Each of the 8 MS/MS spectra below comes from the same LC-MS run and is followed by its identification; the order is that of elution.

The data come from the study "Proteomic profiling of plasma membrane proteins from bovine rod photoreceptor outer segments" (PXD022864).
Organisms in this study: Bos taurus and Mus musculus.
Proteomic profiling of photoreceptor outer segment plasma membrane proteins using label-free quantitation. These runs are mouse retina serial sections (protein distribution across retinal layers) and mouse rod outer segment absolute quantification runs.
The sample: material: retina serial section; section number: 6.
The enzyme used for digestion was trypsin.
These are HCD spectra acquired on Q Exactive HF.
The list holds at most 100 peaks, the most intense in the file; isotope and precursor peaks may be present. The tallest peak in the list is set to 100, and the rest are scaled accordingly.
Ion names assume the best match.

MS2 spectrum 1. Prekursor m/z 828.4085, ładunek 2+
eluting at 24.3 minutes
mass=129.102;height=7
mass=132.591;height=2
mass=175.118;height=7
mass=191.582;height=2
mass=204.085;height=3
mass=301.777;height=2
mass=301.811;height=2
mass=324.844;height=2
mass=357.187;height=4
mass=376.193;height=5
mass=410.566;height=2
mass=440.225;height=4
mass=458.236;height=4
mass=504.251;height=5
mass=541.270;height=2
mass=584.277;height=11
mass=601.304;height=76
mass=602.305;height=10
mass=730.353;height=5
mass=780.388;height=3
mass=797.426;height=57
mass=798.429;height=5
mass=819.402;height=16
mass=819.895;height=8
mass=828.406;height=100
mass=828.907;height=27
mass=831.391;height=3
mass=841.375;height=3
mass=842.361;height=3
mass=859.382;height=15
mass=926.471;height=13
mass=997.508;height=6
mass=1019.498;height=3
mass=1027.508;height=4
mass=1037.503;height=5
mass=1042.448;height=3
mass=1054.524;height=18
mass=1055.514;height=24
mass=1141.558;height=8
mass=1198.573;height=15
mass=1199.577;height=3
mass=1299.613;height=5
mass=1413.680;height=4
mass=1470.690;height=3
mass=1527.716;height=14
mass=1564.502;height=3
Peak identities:
| m/z | ion |
|---|---|
| 175.12 | y1 |
| 376.19 | y3 |
| 504.25 | y5 |
| 601.30 | y6 |
| 797.43 | y8 |
| 926.47 | y9 |
| 997.51 | y10 |
| 1054.52 | y11 |
| 1141.56 | y12 |
| 1198.57 | y13 |
| 1299.61 | y14 |
| 1413.68 | y16 |
| 1470.69 | y17 |
| 1527.72 | y18 |
| 357.19 | b5 |
| 458.24 | b6 |
| 730.35 | b10 |
| 859.38 | b11 |
| 1055.51 | b13 |
| 780.39 | y8-NH3 |
| 440.23 | b6-H2O |
| 584.28 | b8-H2O |
| 841.38 | b11-H2O |
| 842.36 | b11-NH3 |
| 1037.50 | b13-H2O |
| 831.39 | a11 |
| 819.40 | precursor-H2O 2+ |
| 828.41 | precursor 2+ |
| 602.31 | y6 M+1 |
| 798.43 | y8 M+1 |
| 828.91 | precursor 2+ M+1 |
| 1199.58 | y13 M+1 |
Potential peptides:
1) KGGGGTGSGAEPVPGASNR (99%)
Precursor error: +0.1 ppm; Bond coverage: 14 of 18; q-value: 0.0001

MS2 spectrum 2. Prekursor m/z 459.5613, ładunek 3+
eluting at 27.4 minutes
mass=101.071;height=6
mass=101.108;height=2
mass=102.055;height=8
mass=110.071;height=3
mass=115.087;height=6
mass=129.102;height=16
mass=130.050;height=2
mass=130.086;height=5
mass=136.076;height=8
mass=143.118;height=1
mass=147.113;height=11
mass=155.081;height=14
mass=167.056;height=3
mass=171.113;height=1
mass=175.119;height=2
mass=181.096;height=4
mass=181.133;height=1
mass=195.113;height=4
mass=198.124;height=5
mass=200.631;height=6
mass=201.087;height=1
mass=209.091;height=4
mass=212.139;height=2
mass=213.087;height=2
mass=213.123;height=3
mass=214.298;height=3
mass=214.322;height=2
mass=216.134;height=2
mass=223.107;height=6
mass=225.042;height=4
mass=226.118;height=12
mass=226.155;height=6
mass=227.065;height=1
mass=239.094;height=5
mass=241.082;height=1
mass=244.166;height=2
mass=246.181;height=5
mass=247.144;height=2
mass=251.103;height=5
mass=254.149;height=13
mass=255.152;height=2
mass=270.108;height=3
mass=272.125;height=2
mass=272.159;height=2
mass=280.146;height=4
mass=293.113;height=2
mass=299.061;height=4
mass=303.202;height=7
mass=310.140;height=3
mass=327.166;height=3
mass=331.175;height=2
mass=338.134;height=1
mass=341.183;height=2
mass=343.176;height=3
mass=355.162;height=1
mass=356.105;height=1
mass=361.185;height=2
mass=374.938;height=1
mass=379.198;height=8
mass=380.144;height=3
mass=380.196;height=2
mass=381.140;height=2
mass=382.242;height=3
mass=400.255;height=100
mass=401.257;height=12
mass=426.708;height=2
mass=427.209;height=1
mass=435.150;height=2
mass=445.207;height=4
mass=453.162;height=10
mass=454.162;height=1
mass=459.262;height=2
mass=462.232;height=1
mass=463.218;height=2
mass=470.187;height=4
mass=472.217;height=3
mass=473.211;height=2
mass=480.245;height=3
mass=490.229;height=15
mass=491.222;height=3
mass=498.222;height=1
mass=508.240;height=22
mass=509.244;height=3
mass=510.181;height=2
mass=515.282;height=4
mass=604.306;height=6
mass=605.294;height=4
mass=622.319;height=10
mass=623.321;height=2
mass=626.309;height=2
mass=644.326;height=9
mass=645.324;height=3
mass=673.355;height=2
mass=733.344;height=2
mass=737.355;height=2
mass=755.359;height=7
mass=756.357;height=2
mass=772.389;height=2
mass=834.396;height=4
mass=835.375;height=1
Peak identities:
| m/z | ion |
|---|---|
| 147.11 | y1 |
| 246.18 | y2 |
| 303.20 | y3 |
| 400.26 | y4 |
| 200.63 | y4 2+ |
| 515.28 | y5 |
| 644.33 | y6 |
| 772.39 | y7 |
| 216.13 | b2 |
| 379.20 | b3 |
| 508.24 | b4 |
| 605.29 | b5 |
| 733.34 | b6 |
| 129.10 | y1-H2O |
| 130.09 | y1-NH3 |
| 382.24 | y4-H2O |
| 626.31 | y6-H2O |
| 755.36 | y7-NH3 |
| 426.71 | y8-NH3 2+ |
| 198.12 | b2-H2O |
| 361.19 | b3-H2O |
| 181.10 | b3-H2O 2+ |
| 490.23 | b4-H2O |
| 101.11 | a1 |
| 480.25 | a4 |
| 155.08 | internal PG |
| 213.09 | internal DP |
| 223.11 | internal SY-CO |
| 226.12 | internal PQ |
| 251.10 | internal SY |
| 254.15 | internal PGV |
| 270.11 | internal DPG |
| 293.11 | internal YE |
| 355.16 | internal EPQ |
| 380.14 | internal SYE |
| 470.19 | internal PQED |
| 101.07 | imm(Q) |
| 102.06 | imm(E) |
| 136.08 | imm(Y) |
| 255.15 | internal PGV M+1 |
| 401.26 | y4 M+1 |
| 427.21 | y8-NH3 2+ M+1 |
| 509.24 | b4 M+1 |
| 645.32 | y6 M+1 |
| 756.36 | y7-NH3 M+1 |
Potential peptides:
1) KSYEPQEDPGVK (99%)
Precursor error: +0.1 ppm; Bond coverage: 10 of 11; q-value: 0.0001

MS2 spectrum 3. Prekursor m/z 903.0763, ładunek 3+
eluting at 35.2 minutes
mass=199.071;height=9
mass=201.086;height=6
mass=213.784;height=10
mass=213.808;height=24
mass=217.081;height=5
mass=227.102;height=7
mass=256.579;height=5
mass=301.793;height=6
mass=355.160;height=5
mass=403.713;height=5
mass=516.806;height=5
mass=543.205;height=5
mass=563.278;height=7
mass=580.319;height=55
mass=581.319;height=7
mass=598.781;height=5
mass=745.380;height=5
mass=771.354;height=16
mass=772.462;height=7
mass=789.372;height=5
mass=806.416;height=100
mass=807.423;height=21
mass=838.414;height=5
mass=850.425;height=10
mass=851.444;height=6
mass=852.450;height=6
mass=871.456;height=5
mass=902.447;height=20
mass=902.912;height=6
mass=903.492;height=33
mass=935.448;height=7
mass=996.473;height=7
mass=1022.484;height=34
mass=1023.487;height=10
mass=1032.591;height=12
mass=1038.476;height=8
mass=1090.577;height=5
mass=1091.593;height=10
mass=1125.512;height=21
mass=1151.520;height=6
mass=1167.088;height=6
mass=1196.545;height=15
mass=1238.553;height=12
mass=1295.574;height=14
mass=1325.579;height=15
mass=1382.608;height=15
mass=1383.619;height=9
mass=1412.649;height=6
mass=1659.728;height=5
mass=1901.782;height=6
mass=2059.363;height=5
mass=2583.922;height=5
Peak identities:
| m/z | ion |
|---|---|
| 580.32 | y6 |
| 806.42 | y8 |
| 403.71 | y8 2+ |
| 935.45 | y9 |
| 1022.48 | y10 |
| 1151.52 | y11 |
| 1238.55 | y12 |
| 1295.57 | y13 |
| 1382.61 | y14 |
| 771.35 | b7 |
| 996.47 | b10 |
| 1125.51 | b11 |
| 1196.55 | b12 |
| 598.78 | b12 2+ |
| 1325.58 | b13 |
| 1412.65 | b14 |
| 1901.78 | b19 |
| 789.37 | y8-NH3 |
| 199.07 | internal ES-H2O |
| 201.09 | internal AE |
| 217.08 | internal ES |
| 227.10 | internal EP |
| 355.16 | internal EPGA |
| 581.32 | y6 M+1 |
| 807.42 | y8 M+1 |
| 1023.49 | y10 M+1 |
| 1383.62 | y14 M+1 |
Potential peptides:
1) SAEPTREPGAEAESGSESEPEPGPGPR (90%)
Precursor error: +2.4 ppm; Bond coverage: 12 of 26; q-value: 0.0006

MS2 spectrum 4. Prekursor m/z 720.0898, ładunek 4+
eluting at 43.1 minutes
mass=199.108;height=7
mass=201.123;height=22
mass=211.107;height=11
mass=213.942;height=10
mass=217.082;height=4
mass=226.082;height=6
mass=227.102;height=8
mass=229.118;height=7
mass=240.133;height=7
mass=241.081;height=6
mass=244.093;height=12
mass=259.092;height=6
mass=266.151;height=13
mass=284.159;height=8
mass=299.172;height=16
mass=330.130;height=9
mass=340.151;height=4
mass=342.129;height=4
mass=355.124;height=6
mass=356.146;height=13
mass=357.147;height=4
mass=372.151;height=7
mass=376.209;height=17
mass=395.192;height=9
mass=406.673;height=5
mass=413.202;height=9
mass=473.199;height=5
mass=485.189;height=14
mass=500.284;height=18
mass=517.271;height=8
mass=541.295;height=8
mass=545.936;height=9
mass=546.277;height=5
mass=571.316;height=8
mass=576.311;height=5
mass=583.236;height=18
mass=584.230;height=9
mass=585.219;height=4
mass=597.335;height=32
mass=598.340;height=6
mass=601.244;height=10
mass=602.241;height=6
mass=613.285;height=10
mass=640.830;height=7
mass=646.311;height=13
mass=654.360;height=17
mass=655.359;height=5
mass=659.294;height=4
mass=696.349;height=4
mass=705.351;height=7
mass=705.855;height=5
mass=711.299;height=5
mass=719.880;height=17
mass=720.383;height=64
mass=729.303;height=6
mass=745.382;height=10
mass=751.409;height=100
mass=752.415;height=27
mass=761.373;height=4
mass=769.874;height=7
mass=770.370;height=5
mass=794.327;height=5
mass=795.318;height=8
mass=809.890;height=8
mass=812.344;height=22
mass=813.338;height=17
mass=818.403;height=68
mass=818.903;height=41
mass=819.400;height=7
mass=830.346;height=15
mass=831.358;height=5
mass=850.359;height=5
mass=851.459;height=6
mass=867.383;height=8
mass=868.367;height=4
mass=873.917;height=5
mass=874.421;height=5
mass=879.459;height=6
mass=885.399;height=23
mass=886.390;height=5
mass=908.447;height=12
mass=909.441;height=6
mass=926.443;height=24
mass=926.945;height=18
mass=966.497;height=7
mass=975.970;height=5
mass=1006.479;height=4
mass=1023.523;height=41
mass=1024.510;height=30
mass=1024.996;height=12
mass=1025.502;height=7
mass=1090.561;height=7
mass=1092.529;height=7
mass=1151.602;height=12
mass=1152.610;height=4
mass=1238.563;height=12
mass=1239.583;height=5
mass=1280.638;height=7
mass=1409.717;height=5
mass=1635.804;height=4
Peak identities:
| m/z | ion |
|---|---|
| 500.28 | y4 |
| 597.34 | y5 |
| 299.17 | y5 2+ |
| 654.36 | y6 |
| 751.41 | y7 |
| 376.21 | y7 2+ |
| 879.46 | y8 |
| 966.50 | y9 |
| 1023.52 | y10 |
| 1151.60 | y11 |
| 576.31 | y11 2+ |
| 1280.64 | y12 |
| 640.83 | y12 2+ |
| 1409.72 | y13 |
| 705.35 | y13 2+ |
| 769.87 | y14 2+ |
| 1635.80 | y15 |
| 818.40 | y15 2+ |
| 545.94 | y15 3+ |
| 926.44 | y17 2+ |
| 975.97 | y18 2+ |
| 1024.51 | y19 2+ |
| 229.12 | b2 |
| 601.24 | b5 |
| 729.30 | b6 |
| 830.35 | b7 |
| 1006.48 | y10-NH3 |
| 696.35 | y13-H2O 2+ |
| 761.37 | y14-NH3 2+ |
| 809.89 | y15-NH3 2+ |
| 873.92 | y16-H2O 2+ |
| 211.11 | b2-H2O |
| 340.15 | b3-H2O |
| 583.24 | b5-H2O |
| 584.23 | b5-NH3 |
| 711.30 | b6-H2O |
| 812.34 | b7-H2O |
| 201.12 | a2 |
| 199.11 | internal TP |
| 217.08 | internal SE |
| 226.08 | internal EN-H2O |
| 227.10 | internal EP |
| 241.08 | internal EE-H2O |
| 244.09 | internal EN |
| 259.09 | internal EE |
| 266.15 | internal PVS-H2O |
| 284.16 | internal PVS |
| 356.15 | internal EPE |
| 372.15 | internal NEQ |
| 413.20 | internal PVSE |
| 473.20 | internal NEQT |
| 485.19 | internal EPEE |
| 613.29 | internal PEEEK |
| 357.15 | internal EPE M+1 |
| 598.34 | y5 M+1 |
| 655.36 | y6 M+1 |
| 705.86 | y13 2+ M+1 |
| 752.42 | y7 M+1 |
| 770.37 | y14 2+ M+1 |
| 818.90 | y15 2+ M+1 |
| 819.40 | y15 2+ M+2 |
| 874.42 | y16-H2O 2+ M+1 |
| 926.95 | y17 2+ M+1 |
| 1152.61 | y11 M+1 |
Potential peptides:
1) EVENEQTPVSEPEEEKGSQPGPPVER (99%)
Precursor error: -0.4 ppm; Bond coverage: 18 of 25; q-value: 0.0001

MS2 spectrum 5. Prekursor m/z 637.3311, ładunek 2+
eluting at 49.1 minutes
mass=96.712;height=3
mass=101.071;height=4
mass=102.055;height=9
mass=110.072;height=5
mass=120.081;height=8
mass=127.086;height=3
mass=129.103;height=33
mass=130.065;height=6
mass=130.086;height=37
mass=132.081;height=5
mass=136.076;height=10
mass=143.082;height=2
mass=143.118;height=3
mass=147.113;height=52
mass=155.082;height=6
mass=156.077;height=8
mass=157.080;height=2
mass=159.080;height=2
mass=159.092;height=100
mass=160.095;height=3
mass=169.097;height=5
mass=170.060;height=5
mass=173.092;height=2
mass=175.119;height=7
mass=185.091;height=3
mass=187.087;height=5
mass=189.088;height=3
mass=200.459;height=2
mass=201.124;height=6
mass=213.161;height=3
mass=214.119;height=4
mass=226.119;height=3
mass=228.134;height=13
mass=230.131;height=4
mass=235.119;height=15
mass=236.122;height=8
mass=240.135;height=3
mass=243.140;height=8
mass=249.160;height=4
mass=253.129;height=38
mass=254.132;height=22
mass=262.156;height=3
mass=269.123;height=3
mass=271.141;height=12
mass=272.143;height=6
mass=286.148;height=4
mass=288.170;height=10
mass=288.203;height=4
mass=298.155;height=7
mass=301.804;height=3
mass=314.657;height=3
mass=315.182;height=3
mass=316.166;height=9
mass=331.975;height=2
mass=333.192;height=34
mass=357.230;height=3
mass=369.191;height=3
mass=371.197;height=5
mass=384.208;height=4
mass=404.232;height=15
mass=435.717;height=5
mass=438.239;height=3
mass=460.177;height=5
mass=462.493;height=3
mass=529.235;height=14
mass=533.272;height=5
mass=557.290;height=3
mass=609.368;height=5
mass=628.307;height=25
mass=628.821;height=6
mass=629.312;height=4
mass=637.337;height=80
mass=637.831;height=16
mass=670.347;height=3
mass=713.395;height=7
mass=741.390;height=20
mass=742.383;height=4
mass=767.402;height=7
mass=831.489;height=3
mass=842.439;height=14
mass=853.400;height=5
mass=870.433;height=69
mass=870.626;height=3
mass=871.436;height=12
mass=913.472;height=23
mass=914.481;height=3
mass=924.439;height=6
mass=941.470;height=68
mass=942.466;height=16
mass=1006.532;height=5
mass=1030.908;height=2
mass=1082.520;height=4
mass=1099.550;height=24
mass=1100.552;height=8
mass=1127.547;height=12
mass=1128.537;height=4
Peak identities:
| m/z | ion |
|---|---|
| 147.11 | y1 |
| 333.19 | y2 |
| 404.23 | y3 |
| 533.27 | y4 |
| 286.15 | b2 |
| 529.24 | b4 |
| 628.31 | b5 |
| 314.66 | b5 2+ |
| 741.39 | b6 |
| 371.20 | b6 2+ |
| 870.43 | b7 |
| 435.72 | b7 2+ |
| 941.47 | b8 |
| 1127.55 | b9 |
| 129.10 | y1-H2O |
| 130.09 | y1-NH3 |
| 315.18 | y2-H2O |
| 316.17 | y2-NH3 |
| 1099.55 | y9-H2O |
| 269.12 | b2-NH3 |
| 853.40 | b7-NH3 |
| 924.44 | b8-NH3 |
| 713.40 | a6 |
| 842.44 | a7 |
| 913.47 | a8 |
| 628.82 | precursor-NH3 2+ |
| 213.16 | internal VL |
| 102.06 | imm(E) |
| 159.09 | imm(W) |
| 160.10 | imm(W) M+1 |
| 629.31 | b5 M+1 |
| 871.44 | b7 M+1 |
| 914.48 | a8 M+1 |
| 942.47 | b8 M+1 |
| 1100.55 | y9-H2O M+1 |
Potential peptides:
1) RENEVLEAWK (99%)
Precursor error: +1.1 ppm; Bond coverage: 7 of 9; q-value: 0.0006

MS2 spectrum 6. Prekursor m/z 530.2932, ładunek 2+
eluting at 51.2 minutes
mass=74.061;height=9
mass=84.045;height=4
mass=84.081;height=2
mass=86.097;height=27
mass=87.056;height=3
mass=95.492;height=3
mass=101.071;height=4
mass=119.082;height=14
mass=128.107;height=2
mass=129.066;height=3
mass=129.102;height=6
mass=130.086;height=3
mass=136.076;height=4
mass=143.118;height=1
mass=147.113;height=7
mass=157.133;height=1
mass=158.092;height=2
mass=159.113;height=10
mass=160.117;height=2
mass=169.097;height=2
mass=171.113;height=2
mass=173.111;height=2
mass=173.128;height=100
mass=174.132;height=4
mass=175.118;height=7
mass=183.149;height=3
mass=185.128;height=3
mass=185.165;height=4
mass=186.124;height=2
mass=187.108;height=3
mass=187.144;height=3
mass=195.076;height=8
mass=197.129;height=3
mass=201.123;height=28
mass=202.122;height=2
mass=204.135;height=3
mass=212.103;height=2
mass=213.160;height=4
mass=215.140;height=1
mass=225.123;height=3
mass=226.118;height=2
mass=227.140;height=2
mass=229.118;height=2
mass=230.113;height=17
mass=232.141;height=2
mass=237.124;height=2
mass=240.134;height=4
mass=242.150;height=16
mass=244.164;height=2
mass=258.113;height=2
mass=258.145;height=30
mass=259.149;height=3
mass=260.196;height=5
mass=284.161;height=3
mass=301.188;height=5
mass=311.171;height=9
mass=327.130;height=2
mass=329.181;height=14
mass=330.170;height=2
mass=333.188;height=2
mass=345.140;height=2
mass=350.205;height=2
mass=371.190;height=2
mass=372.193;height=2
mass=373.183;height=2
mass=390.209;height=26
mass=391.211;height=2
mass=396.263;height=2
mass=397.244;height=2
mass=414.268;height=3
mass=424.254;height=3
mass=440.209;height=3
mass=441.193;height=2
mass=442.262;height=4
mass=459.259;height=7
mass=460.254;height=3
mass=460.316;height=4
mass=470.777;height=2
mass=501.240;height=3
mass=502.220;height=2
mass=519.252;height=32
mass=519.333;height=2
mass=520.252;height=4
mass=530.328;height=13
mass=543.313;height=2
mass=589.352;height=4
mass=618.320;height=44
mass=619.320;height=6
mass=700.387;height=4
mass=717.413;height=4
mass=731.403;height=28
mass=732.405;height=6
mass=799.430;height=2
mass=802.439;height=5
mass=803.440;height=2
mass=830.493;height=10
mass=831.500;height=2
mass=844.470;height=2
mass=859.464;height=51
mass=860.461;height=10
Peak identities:
| m/z | ion |
|---|---|
| 175.12 | y1 |
| 232.14 | y2 |
| 333.19 | y3 |
| 390.21 | y4 |
| 519.25 | y5 |
| 618.32 | y6 |
| 731.40 | y7 |
| 802.44 | y8 |
| 859.46 | y9 |
| 201.12 | b2 |
| 258.15 | b3 |
| 329.18 | b4 |
| 442.26 | b5 |
| 158.09 | y1-NH3 |
| 373.18 | y4-NH3 |
| 501.24 | y5-H2O |
| 502.22 | y5-NH3 |
| 240.13 | b3-H2O |
| 311.17 | b4-H2O |
| 424.25 | b5-H2O |
| 173.13 | a2 |
| 301.19 | a4 |
| 414.27 | a5 |
| 101.07 | internal GA-CO |
| 129.07 | internal GA |
| 143.12 | internal LG-CO |
| 157.13 | internal AL-CO |
| 171.11 | internal LG |
| 185.13 | internal AL |
| 185.17 | internal LV-CO |
| 213.16 | internal LV |
| 229.12 | internal VE |
| 242.15 | internal LGA |
| 345.14 | internal EGTG |
| 74.06 | imm(T) |
| 84.05 | imm(E-H2O) |
| 86.10 | imm(L/I) |
| 174.13 | a2 M+1 |
| 259.15 | b3 M+1 |
| 391.21 | y4 M+1 |
| 520.25 | y5 M+1 |
| 619.32 | y6 M+1 |
| 732.41 | y7 M+1 |
| 803.44 | y8 M+1 |
| 860.46 | y9 M+1 |
Potential peptides:
1) SLGALVEGTGR (99%)
Precursor error: -0.2 ppm; Bond coverage: 9 of 10; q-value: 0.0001

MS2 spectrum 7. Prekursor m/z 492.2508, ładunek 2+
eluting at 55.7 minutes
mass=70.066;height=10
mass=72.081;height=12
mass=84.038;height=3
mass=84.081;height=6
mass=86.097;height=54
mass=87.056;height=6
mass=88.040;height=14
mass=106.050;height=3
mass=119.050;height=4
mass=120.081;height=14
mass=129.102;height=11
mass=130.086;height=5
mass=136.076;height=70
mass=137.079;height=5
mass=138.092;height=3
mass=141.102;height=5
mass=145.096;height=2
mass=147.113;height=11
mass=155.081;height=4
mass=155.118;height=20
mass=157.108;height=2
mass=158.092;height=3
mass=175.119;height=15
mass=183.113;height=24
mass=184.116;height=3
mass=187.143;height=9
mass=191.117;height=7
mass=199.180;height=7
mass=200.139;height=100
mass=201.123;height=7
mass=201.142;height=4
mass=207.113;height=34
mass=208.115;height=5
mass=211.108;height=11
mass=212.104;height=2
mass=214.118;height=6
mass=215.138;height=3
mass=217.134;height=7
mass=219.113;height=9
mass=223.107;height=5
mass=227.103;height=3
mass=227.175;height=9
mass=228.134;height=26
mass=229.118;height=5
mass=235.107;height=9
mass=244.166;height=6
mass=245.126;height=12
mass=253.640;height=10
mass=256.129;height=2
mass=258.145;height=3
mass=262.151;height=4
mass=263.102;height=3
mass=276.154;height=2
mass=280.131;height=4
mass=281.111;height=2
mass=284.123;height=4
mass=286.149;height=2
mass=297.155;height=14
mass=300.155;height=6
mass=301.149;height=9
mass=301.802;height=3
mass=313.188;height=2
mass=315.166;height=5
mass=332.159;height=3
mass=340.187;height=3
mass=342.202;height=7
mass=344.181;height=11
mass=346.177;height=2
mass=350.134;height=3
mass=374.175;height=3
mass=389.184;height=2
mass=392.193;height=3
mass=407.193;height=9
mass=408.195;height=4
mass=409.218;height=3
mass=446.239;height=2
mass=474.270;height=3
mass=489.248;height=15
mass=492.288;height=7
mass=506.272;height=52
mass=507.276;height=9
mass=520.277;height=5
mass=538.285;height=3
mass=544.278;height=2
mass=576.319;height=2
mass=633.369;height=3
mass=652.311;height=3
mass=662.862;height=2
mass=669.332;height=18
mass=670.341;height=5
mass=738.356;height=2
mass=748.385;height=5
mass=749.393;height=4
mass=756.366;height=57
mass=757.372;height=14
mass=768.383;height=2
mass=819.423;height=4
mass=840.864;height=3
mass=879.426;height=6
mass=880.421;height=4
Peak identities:
| m/z | ion |
|---|---|
| 175.12 | y1 |
| 262.15 | y2 |
| 409.22 | y3 |
| 506.27 | y4 |
| 253.64 | y4 2+ |
| 669.33 | y5 |
| 756.37 | y6 |
| 228.13 | b2 |
| 315.17 | b3 |
| 157.11 | y1-H2O |
| 158.09 | y1-NH3 |
| 245.13 | y2-NH3 |
| 392.19 | y3-NH3 |
| 489.25 | y4-NH3 |
| 652.31 | y5-NH3 |
| 738.36 | y6-H2O |
| 211.11 | b2-NH3 |
| 297.16 | b3-H2O |
| 87.06 | a1 |
| 200.14 | a2 |
| 183.11 | internal LS-H2O |
| 201.12 | internal LS |
| 207.11 | internal FS-CO |
| 235.11 | internal FS |
| 332.16 | internal PFS |
| 408.20 | internal YPF |
| 70.07 | imm(P) |
| 86.10 | imm(L/I) |
| 120.08 | imm(F) |
| 136.08 | imm(Y) |
| 137.08 | imm(Y) M+1 |
| 184.12 | internal LS-H2O M+1 |
| 201.14 | a2 M+1 |
| 208.12 | internal FS-CO M+1 |
| 507.28 | y4 M+1 |
| 670.34 | y5 M+1 |
| 757.37 | y6 M+1 |
Potential peptides:
1) NLSYPFSR (99%)
Precursor error: -0.2 ppm; Bond coverage: 6 of 7; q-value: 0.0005

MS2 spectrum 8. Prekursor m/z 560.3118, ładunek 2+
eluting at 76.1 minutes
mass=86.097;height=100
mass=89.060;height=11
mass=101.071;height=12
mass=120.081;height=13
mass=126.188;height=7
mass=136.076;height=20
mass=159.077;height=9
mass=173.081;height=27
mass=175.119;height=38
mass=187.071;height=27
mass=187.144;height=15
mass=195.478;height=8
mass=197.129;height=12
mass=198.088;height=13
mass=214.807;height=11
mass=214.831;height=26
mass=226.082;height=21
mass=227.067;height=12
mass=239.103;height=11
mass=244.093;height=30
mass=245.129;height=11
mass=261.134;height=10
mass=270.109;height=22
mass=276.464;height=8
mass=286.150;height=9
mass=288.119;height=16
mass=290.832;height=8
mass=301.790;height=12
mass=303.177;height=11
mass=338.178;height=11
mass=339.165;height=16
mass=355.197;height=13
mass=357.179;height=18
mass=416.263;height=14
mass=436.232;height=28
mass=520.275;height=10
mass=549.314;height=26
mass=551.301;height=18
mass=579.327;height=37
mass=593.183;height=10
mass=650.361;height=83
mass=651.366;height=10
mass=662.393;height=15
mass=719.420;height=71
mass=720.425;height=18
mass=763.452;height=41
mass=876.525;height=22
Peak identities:
| m/z | ion |
|---|---|
| 175.12 | y1 |
| 303.18 | y2 |
| 416.26 | y3 |
| 579.33 | y4 |
| 650.36 | y5 |
| 763.45 | y6 |
| 876.53 | y7 |
| 244.09 | b2 |
| 357.18 | b3 |
| 286.15 | y2-NH3 |
| 226.08 | b2-H2O |
| 227.07 | b2-NH3 |
| 339.17 | b3-H2O |
| 101.07 | a1 |
| 551.30 | precursor-H2O 2+ |
| 86.10 | imm(L/I) |
| 136.08 | imm(Y) |
| 651.37 | y5 M+1 |
Potential peptides:
1) QDLLAYLQR (99%)
Precursor error: +0.6 ppm; Bond coverage: 7 of 8; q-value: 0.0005